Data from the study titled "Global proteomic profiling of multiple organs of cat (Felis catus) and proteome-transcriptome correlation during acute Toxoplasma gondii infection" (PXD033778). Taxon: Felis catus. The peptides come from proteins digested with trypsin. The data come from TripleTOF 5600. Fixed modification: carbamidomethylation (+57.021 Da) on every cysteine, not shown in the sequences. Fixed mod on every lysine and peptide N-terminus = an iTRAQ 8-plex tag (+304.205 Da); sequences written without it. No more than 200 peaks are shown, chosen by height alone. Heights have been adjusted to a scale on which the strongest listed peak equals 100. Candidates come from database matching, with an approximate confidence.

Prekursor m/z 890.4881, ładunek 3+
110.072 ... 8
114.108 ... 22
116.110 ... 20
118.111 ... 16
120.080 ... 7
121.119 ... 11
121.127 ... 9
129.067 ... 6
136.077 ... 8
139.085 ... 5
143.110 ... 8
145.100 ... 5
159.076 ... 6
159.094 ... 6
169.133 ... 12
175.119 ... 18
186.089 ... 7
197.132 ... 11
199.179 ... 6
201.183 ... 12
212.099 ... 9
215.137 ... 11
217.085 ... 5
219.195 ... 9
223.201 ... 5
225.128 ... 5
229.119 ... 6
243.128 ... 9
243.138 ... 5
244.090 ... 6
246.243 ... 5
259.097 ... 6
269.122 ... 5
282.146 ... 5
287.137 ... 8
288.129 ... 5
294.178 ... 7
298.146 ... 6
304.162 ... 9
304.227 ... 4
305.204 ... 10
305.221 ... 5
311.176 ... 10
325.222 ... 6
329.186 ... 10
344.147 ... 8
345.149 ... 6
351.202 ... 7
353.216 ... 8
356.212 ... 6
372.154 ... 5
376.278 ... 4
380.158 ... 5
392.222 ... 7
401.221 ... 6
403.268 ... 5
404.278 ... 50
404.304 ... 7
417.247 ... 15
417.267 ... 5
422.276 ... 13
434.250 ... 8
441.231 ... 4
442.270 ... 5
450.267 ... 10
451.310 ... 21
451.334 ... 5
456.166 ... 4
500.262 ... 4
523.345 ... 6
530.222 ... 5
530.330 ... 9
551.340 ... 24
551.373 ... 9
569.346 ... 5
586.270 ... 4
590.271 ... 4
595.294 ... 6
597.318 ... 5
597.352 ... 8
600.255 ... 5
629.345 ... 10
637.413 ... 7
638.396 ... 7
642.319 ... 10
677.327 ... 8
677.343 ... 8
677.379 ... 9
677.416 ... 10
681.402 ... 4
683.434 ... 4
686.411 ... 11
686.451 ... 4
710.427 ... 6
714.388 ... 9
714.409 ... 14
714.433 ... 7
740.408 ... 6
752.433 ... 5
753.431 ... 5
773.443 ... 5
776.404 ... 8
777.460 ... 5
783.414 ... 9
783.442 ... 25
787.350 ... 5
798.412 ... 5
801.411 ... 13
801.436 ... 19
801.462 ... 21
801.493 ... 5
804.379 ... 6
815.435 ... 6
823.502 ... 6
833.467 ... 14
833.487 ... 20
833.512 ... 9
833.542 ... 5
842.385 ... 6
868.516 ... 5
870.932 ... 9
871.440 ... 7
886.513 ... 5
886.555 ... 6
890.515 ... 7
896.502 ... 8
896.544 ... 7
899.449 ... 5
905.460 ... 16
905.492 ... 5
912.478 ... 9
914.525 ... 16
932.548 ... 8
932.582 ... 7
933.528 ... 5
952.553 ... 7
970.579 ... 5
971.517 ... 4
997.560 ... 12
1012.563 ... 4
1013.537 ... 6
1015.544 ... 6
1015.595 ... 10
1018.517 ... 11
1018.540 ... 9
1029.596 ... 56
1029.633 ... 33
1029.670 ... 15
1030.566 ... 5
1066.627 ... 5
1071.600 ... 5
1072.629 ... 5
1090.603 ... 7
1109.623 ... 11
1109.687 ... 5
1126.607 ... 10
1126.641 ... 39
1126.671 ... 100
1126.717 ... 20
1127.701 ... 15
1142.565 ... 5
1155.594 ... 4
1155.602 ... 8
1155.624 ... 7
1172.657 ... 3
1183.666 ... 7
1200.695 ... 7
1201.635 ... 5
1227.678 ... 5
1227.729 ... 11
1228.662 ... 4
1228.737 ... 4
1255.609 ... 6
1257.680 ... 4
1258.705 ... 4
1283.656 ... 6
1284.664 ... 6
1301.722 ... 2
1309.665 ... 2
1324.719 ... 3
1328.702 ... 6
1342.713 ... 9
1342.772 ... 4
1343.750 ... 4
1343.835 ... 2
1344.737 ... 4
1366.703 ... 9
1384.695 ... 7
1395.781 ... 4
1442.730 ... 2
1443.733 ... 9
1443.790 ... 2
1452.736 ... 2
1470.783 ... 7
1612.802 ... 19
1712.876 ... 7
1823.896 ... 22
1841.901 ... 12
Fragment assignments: b1+ +E 434.250 | b3+ +EN 677.343 | b4+ +V 776.404 | b5+ +E 905.460 | b6+ +I 1018.540 | b7+ +H 1155.602 | b8+ +Q 1283.656 | b8++ 642.319 | b9+ +T 1384.695 | b11+ +LD 1612.802 | b12++ +Q 870.932 | b13+ +T 1841.901 | y2-NH3+ 229.119 | b9-H2O+ 1366.703 | b13-H2O+ 1823.896 | imm(H) 110.072 | tag reporter 114.108 | tag reporter 116.110 | tag reporter 118.111 | tag reporter 121.119 | b12++ M+1 871.440 | b8+ M+1 1284.664
Call: EENVEIHQTLDQTLLELNNL
Est. probability: 0.90
Runners-up: none close
Molecular formula: C108[13C]7H189N30[15N]O41
Precursor error: +21.0 ppm
Protein: Tropomyosin 2 (TPM2, A0ABI7X2V9)
Position in protein: 265-284
Organism: Felis catus